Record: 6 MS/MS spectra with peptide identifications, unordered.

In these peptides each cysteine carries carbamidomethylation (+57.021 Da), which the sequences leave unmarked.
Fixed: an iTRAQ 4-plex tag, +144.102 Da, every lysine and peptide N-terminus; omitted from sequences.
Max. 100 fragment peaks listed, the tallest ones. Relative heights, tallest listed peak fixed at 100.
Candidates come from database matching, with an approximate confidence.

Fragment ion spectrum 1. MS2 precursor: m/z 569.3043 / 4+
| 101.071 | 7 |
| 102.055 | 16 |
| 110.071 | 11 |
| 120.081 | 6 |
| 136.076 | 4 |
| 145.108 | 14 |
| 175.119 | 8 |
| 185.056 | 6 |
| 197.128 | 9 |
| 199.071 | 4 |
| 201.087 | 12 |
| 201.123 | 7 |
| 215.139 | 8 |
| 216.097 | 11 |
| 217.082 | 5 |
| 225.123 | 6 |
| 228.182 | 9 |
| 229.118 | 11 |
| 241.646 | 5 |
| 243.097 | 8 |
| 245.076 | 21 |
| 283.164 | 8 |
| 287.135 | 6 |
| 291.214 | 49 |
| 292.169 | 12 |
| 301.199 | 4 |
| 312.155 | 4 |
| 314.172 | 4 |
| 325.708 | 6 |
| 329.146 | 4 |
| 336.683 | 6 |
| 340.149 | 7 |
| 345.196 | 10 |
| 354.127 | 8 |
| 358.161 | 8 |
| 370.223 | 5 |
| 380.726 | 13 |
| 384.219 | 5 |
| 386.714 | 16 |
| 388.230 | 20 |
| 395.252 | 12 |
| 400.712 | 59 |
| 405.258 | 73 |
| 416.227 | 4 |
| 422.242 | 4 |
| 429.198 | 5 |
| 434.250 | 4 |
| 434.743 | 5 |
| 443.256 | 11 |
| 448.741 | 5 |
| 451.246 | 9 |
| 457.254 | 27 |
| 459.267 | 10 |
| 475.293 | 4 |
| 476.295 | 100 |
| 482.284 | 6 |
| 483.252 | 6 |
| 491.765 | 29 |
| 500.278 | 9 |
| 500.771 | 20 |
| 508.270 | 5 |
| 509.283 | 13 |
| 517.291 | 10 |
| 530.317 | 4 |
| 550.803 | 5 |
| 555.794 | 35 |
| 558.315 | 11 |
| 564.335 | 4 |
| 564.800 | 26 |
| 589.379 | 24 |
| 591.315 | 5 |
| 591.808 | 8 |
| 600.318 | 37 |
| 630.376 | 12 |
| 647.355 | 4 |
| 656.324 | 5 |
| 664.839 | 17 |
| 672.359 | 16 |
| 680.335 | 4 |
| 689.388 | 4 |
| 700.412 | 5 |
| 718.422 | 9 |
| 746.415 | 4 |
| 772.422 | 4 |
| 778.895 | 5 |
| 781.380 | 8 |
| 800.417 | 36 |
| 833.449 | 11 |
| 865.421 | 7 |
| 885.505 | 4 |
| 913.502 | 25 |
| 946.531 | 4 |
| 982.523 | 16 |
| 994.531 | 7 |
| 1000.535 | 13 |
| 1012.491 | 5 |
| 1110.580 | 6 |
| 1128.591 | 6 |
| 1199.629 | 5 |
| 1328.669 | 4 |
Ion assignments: 291.21 = y1, 405.26 = y2, 476.30 = y3, 589.38 = y4, 718.42 = y5, 833.45 = y6, 946.53 = y7, 395.25 = b2, 558.32 = b3, 672.36 = b4, 336.68 = b4++, 800.42 = b5, 400.71 = b5++, 913.50 = b6, 457.25 = b6++, 1000.54 = b7, 500.77 = b7++, 1128.59 = b8, 564.80 = b8++, 1199.63 = b9, 600.32 = b9++, 1328.67 = b10, 664.84 = b10++, 778.90 = b12++, 388.23 = y2-NH3, 459.27 = y3-NH3, 700.41 = y5-H2O, 448.74 = b6-NH3++, 982.52 = b7-H2O, 491.77 = b7-H2O++, 1110.58 = b8-H2O, 555.79 = b8-H2O++, 591.32 = b9-H2O++, 591.81 = b9-NH3++, 656.32 = b10-NH3++, 530.32 = a3, 772.42 = a5, 885.51 = a6, 201.09 = int AE, 201.12 = int LS, 216.10 = int SQ, 217.08 = int DE-CO, 229.12 = int LD, 245.08 = int DE, 287.14 = int SQA, 314.17 = int AEL, 329.15 = int QAE, 340.15 = int ELD-H2O, 358.16 = int ELD, 429.20 = int AELD, 101.07 = Q immonium, 102.06 = E immonium, 110.07 = H immonium, 136.08 = Y immonium, 145.11 = intact tag
Best hit: LHYNQLSQAELDELANK
ID confidence: 99%
Error: -0.6 ppm
Taxon: Mus musculus
Order not shown by the fragments: L1-H2

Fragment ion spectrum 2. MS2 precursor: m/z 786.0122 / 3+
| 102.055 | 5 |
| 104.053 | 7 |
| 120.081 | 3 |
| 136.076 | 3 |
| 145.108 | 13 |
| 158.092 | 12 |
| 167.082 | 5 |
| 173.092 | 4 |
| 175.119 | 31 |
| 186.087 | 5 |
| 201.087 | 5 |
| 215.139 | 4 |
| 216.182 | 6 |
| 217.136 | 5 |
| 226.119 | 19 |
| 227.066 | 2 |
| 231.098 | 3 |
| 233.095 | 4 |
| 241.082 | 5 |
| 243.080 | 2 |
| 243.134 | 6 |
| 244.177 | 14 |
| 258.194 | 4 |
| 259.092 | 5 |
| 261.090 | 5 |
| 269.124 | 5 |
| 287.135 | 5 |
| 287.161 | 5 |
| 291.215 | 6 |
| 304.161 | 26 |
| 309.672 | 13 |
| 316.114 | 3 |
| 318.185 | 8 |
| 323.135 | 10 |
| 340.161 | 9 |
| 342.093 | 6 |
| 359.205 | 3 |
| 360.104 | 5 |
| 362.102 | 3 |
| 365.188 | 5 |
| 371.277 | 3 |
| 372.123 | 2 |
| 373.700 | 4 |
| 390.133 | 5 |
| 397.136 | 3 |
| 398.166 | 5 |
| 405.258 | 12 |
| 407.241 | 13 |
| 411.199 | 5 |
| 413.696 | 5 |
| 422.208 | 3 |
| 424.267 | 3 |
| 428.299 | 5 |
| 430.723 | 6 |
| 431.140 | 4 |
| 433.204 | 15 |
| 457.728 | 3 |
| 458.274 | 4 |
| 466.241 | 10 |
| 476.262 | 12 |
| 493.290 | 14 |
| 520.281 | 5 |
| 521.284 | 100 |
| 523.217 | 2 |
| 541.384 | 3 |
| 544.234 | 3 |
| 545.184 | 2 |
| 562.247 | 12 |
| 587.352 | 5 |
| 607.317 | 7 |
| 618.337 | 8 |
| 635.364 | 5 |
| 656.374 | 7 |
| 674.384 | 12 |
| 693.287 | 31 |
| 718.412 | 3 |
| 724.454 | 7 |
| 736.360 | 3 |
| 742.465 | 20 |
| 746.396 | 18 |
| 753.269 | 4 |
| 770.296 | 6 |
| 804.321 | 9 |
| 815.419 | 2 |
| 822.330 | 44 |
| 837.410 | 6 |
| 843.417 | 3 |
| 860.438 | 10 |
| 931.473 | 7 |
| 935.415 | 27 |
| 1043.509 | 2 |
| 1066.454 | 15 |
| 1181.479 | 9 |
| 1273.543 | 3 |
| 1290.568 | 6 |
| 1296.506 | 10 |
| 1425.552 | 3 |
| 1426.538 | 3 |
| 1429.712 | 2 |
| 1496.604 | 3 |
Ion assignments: 175.12 = y1, 304.16 = y2, 433.20 = y3, 562.25 = y4, 693.29 = y5, 822.33 = y6, 935.42 = y7, 1066.45 = y8, 1181.48 = y9, 1296.51 = y10, 1425.55 = y11, 244.18 = b1, 407.24 = b2, 521.28 = b3, 618.34 = b4, 746.40 = b5, 860.44 = b6, 931.47 = b7, 1290.57 = b10, 158.09 = y1-NH3, 287.14 = y2-NH3, 544.23 = y4-H2O, 804.32 = y6-H2O, 843.42 = b6-NH3, 1273.54 = b10-NH3, 216.18 = a1, 493.29 = a3, 173.09 = int AE-CO, 186.09 = int NA, 201.09 = int AE, 215.14 = int IE-CO, 226.12 = int PQ, 231.10 = int EE-CO, 233.10 = int EM-CO, 241.08 = int EE-H2O, 243.08 = int EM-H2O, 243.13 = int IE, 259.09 = int EE, 261.09 = int EM, 316.11 = int AED, 340.16 = int NPQ, 342.09 = int EDD-H2O, 360.10 = int EDD, 362.10 = int DDM, 372.12 = int EME-H2O, 390.13 = int EME, 411.20 = int PQNA, 431.14 = int AEDD, 102.06 = E immonium, 104.05 = M immonium, 136.08 = Y immonium, 145.11 = intact tag
Best hit: VYNPQNAEDDMIEMEEER
ID confidence: 99%
Error: +1.3 ppm
Taxon: Mus musculus
Order not shown by the fragments: none

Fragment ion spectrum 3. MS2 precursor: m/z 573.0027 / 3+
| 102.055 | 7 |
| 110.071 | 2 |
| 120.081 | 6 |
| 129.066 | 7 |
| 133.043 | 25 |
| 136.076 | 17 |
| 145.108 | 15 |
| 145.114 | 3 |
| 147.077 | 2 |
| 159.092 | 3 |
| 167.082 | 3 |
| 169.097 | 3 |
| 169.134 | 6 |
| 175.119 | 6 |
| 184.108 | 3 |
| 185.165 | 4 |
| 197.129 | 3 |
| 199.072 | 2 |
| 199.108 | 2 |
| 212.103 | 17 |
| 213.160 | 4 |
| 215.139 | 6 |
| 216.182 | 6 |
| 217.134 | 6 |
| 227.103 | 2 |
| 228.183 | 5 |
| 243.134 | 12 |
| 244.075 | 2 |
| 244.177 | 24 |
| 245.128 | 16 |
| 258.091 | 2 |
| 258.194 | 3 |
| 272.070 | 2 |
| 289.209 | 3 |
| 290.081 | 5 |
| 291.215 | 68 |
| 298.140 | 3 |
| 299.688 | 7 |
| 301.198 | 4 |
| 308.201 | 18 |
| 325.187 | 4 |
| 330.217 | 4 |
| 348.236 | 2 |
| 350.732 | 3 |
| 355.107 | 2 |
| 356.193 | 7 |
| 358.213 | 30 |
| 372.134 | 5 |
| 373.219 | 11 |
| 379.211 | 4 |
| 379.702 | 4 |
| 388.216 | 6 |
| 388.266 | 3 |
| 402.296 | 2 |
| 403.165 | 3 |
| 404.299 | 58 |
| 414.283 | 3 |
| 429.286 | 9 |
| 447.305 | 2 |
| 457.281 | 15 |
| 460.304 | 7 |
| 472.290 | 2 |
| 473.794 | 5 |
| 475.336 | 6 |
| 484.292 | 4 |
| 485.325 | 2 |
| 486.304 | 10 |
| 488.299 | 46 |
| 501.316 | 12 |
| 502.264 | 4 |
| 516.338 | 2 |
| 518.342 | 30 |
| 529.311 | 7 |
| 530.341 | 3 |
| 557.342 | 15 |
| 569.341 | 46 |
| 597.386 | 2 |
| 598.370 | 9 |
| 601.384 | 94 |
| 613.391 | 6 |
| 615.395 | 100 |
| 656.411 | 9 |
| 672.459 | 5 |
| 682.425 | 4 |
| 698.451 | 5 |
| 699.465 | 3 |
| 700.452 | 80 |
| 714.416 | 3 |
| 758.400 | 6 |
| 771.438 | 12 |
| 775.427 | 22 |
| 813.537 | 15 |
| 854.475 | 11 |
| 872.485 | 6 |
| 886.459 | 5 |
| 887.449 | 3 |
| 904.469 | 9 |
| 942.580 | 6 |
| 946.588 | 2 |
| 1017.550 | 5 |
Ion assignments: 291.22 = y1, 404.30 = y2, 518.34 = y3, 615.40 = y4, 308.20 = y4++, 775.43 = y5, 388.22 = y5++, 904.47 = y6, 1017.55 = y7, 244.18 = b1, 488.30 = b3, 601.38 = b4, 700.45 = b5, 813.54 = b6, 942.58 = b7, 501.32 = y3-NH3, 597.39 = y4-H2O, 598.37 = y4-NH3, 299.69 = y4-NH3++, 758.40 = y5-NH3, 379.70 = y5-NH3++, 886.46 = y6-H2O, 887.45 = y6-NH3, 216.18 = a1, 460.30 = a3, 672.46 = a5, 184.11 = int PN-CO, 185.17 = int LV-CO, 212.10 = int PN, 213.16 = int LV, 215.14 = int LE-CO, 217.13 = int PF-CO, 243.13 = int LE, 245.13 = int PF, 258.09 = int CP, 272.07 = int EC-H2O, 290.08 = int EC, 325.19 = int PNL, 358.21 = int PFL, 372.13 = int CPN, 403.17 = int LEC, 457.28 = int PFLV, 102.06 = E immonium, 120.08 = F immonium, 133.04 = C(cam) immonium, 145.11 = intact tag
Best hit: VPFLVLECPNLK
ID confidence: 99%
Error: -1.5 ppm
Taxon: Mus musculus
Order not shown by the fragments: P2-F3

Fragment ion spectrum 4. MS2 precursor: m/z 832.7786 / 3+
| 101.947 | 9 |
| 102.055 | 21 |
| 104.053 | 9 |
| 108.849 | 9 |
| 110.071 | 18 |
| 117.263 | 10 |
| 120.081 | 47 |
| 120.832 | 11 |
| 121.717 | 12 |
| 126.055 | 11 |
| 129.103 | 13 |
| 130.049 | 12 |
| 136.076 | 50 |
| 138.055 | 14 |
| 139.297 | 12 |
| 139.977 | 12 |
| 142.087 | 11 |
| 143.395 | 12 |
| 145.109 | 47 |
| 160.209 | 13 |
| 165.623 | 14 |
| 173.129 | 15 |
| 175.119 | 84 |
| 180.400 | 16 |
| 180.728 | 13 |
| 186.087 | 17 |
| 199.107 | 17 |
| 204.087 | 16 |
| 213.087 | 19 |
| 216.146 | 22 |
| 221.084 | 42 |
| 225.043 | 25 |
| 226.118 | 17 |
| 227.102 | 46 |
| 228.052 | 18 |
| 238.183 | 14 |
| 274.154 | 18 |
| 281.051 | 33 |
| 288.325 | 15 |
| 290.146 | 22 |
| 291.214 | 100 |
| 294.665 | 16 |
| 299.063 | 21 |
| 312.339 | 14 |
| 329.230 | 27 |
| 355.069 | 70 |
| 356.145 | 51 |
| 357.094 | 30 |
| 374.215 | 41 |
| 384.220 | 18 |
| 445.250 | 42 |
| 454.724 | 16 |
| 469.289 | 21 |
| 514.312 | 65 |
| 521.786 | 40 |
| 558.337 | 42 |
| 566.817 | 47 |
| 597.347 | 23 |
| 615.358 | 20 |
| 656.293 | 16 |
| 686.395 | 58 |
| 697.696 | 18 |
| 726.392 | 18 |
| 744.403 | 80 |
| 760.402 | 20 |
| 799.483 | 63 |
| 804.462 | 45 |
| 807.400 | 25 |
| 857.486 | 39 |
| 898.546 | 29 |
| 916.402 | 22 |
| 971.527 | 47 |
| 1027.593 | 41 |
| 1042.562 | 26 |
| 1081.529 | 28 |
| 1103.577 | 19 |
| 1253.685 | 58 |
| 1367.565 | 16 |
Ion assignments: 175.12 = y1, 374.22 = y3, 445.25 = y4, 558.34 = y5, 686.40 = y6, 799.48 = y7, 898.55 = y8, 1027.59 = y9, 1253.69 = y11, 216.15 = b1, 329.23 = b2, 514.31 = b4, 615.36 = b5, 744.40 = b6, 857.49 = b7, 971.53 = b8, 1042.56 = b9, 597.35 = b5-H2O, 726.39 = b6-H2O, 356.15 = int PEE, 102.06 = E immonium, 145.11 = intact tag
Best hit: AIGQTELNASNPEEVLQLAAQR
ID confidence: 99%
Error: +1.5 ppm
Taxon: Mus musculus
Order not shown by the fragments: G3-Q4, S10-N11, P12-E13, A20-Q21

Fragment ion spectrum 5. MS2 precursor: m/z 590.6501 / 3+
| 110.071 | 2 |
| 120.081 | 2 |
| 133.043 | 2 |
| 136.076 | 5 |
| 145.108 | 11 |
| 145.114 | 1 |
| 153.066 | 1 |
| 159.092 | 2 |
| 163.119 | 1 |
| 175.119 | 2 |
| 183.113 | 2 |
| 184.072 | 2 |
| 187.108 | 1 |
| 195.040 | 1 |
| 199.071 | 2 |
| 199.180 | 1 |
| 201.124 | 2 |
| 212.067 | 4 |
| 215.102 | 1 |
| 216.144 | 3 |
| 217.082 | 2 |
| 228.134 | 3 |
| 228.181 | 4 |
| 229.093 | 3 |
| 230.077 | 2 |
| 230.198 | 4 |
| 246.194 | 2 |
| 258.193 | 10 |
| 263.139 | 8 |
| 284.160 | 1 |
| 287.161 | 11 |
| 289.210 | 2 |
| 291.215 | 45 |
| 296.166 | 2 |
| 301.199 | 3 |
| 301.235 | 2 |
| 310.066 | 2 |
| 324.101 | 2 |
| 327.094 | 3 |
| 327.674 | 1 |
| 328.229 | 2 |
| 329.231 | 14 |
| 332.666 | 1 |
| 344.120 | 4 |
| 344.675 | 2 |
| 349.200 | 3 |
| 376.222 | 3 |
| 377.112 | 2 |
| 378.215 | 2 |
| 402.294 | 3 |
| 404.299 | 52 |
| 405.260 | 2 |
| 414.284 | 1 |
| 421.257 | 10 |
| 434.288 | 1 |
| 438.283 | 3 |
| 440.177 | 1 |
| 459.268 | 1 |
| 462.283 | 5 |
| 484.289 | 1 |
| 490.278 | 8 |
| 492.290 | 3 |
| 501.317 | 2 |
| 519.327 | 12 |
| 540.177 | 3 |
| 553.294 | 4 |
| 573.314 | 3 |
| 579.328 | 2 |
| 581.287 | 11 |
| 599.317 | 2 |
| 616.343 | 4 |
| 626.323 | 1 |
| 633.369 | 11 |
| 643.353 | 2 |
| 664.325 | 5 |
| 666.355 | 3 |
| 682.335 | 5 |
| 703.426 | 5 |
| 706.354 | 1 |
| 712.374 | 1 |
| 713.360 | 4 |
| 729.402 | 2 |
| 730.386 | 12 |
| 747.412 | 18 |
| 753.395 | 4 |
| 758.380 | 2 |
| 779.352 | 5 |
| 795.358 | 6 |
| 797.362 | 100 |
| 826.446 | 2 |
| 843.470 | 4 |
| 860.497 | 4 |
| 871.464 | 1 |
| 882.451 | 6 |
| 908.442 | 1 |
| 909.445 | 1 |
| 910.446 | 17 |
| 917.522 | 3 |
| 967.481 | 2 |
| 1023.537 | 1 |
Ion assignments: 291.22 = y1, 404.30 = y2, 519.33 = y3, 633.37 = y4, 747.41 = y5, 860.50 = y6, 258.19 = b1, 421.26 = b2, 581.29 = b3, 682.34 = b4, 797.36 = b5, 910.45 = b6, 1023.54 = b7, 501.32 = y3-H2O, 616.34 = y4-NH3, 729.40 = y5-H2O, 730.39 = y5-NH3, 843.47 = y6-NH3, 664.33 = b4-H2O, 779.35 = b5-H2O, 230.20 = a1, 553.29 = a3, 882.45 = a6, 199.07 = int TD-H2O, 217.08 = int TD, 228.13 = int LN, 229.09 = int NN, 230.08 = int ND, 324.10 = int YC, 344.12 = int NND, 377.11 = int CTD, 540.18 = int YCTD, 133.04 = C(cam) immonium, 136.08 = Y immonium, 145.11 = intact tag
Best hit: IYCTDLLNNDLK
ID confidence: 99%
Error: +0.7 ppm
Taxon: Mus musculus
Order not shown by the fragments: none

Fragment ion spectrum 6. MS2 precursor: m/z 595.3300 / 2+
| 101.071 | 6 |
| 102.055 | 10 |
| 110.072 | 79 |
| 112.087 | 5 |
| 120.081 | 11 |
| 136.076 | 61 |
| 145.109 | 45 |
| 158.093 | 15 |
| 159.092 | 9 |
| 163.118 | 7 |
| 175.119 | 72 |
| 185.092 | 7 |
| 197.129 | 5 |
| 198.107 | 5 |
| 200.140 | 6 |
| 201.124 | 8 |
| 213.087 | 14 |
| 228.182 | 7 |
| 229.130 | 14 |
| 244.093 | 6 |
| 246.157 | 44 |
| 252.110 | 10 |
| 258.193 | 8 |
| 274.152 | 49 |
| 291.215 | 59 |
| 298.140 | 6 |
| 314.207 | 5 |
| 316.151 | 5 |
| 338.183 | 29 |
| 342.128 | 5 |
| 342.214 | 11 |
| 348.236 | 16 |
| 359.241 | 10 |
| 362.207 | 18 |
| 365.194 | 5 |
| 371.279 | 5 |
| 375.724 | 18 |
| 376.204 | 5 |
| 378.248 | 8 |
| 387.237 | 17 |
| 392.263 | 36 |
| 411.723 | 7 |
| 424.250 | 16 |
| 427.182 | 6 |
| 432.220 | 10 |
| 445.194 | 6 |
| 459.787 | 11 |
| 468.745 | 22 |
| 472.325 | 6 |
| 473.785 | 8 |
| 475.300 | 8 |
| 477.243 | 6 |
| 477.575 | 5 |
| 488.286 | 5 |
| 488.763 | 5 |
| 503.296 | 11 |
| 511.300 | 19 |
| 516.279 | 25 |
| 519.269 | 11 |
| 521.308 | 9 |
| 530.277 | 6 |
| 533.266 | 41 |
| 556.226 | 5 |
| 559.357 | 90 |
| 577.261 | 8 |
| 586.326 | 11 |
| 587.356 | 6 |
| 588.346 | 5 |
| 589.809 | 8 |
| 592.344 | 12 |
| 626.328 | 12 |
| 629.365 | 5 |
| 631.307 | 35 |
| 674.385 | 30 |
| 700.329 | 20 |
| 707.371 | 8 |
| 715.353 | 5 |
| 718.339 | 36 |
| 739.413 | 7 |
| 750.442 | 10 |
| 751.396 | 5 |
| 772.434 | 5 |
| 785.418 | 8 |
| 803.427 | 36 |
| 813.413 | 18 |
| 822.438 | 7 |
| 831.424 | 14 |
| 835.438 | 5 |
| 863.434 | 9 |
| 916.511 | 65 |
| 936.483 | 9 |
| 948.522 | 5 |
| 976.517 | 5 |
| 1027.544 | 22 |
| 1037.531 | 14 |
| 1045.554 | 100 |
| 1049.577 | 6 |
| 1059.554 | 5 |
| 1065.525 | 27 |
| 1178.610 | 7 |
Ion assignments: 175.12 = y1, 246.16 = y2, 359.24 = y3, 472.33 = y4, 559.36 = y5, 674.39 = y6, 803.43 = y7, 916.51 = y8, 274.15 = b1, 387.24 = b2, 516.28 = b3, 631.31 = b4, 718.34 = b5, 831.42 = b6, 158.09 = y1-NH3, 229.13 = y2-NH3, 342.21 = y3-NH3, 785.42 = y7-H2O, 700.33 = b5-H2O, 813.41 = b6-H2O, 488.29 = a3, 586.33 = precursor-H2O++, 298.14 = int DSL-H2O, 314.21 = int SLL, 316.15 = int DSL, 445.19 = int LEDS, 102.06 = E immonium, 112.09 = R-NH3 immonium, 145.11 = intact tag
Best hit: ELEDSLLAR
ID confidence: 99%
Error: -1.5 ppm
Taxon: Mus musculus
Order not shown by the fragments: none

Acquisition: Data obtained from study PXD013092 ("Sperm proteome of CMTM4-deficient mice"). Biological source: Mus musculus. Recorded for this sample: material: sperm; itraq mix: Cmtm4 knockout and wild type. Digestion: trypsin. The instrument in this experiment was Q Exactive.